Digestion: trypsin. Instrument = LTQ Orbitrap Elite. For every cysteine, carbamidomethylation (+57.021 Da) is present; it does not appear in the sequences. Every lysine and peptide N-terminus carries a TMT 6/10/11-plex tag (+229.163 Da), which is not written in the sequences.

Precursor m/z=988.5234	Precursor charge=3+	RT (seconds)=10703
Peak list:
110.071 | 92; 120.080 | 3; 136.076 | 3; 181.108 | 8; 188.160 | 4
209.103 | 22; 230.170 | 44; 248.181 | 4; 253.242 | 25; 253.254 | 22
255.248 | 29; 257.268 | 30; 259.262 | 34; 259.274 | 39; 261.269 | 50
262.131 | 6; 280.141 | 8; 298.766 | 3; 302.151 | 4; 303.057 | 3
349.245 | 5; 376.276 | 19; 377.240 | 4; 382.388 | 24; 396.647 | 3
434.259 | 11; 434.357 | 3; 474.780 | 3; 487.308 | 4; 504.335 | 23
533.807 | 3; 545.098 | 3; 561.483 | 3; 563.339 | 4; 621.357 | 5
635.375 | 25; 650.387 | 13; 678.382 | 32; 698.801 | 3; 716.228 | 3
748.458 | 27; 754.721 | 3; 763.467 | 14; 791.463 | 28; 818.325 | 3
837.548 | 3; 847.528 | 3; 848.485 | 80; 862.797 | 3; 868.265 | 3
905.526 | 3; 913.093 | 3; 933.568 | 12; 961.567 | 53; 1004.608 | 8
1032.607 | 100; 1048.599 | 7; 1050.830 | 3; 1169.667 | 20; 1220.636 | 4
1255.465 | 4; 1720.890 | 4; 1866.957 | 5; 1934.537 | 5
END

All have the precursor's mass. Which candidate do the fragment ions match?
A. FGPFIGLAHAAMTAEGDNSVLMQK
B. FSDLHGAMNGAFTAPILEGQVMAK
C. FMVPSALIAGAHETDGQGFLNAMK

The answer is A, FGPFIGLAHAAMTAEGDNSVLMQK. Matched fragment ions of the b and y series: 14 for A, 2 for B and 2 for C.

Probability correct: 0.99
Peaks accounted for: 110.071 -> imm(H), 120.080 -> imm(F), 181.108 -> AH-CO internal, 209.103 -> AH internal, 230.170 -> intact tag, 280.141 -> AHA internal, 302.151 -> GPF internal, 349.245 -> a1, 376.276 -> y1, 377.240 -> b1, 434.259 -> b2, 487.308 -> y2-NH3, 504.335 -> y2, 635.375 -> y3, 650.387 -> a4, 678.382 -> b4, 748.458 -> y4, 763.467 -> a5, 791.463 -> b5, 847.528 -> y5, 848.485 -> b6, 961.567 -> b7, 1004.608 -> a8, 1032.607 -> b8, 1048.599 -> y7, 1169.667 -> b9